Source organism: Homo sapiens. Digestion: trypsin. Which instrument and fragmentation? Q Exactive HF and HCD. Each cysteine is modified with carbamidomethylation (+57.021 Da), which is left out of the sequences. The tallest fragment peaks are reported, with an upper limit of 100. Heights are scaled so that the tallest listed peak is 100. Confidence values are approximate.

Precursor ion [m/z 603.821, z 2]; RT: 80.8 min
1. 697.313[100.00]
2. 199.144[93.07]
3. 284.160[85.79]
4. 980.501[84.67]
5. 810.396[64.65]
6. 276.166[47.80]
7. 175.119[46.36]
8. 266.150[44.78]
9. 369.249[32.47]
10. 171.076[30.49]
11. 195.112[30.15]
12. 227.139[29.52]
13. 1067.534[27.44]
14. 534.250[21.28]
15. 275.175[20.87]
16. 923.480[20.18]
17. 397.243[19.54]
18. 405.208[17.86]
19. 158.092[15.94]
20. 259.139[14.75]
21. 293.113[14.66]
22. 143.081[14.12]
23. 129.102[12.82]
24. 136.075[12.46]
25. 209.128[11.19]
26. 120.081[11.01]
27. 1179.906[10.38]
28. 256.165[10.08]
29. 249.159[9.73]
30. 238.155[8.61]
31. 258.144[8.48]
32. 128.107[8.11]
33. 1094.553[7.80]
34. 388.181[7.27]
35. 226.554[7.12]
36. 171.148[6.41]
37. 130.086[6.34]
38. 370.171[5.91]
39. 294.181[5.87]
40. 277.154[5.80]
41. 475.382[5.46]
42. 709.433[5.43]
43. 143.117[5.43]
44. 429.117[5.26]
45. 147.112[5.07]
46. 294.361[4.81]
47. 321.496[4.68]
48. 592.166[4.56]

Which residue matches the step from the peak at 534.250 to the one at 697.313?
The gap comes to 163.063. The residue that fits is tyrosine (Y), residue mass 163.063.

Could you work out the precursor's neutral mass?
1205.627 Da, i.e. (m/z − 1.00728) × 2.

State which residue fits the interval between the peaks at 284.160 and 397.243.
Delta = 113.083; match: leucine or isoleucine (L/I) (residue mass 113.084).

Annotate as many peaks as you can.
y1: 175.119
y2: 276.166
y3: 405.208
y4: 534.250
y5: 697.313
y6: 810.396
y7: 923.480
y8: 980.501
y9: 1067.534
b2: 227.139
b3: 284.160
b4: 397.243
y1-17: 158.092
y2-17: 259.139
y3-17: 388.181
b2-18: 209.128
b3-18: 266.150
a2: 199.144
a3: 256.165
a4: 369.249
int(IY-28): 249.159
int(SGL): 258.144
int(IY): 277.154
int(YE): 293.113
immonium Y: 136.075

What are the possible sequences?
[Delta:H(2)C(2)]-ISGLIYEETR [high]

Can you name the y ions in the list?
y1, y2, y3, y4, y5, y6, y7, y8 and y9.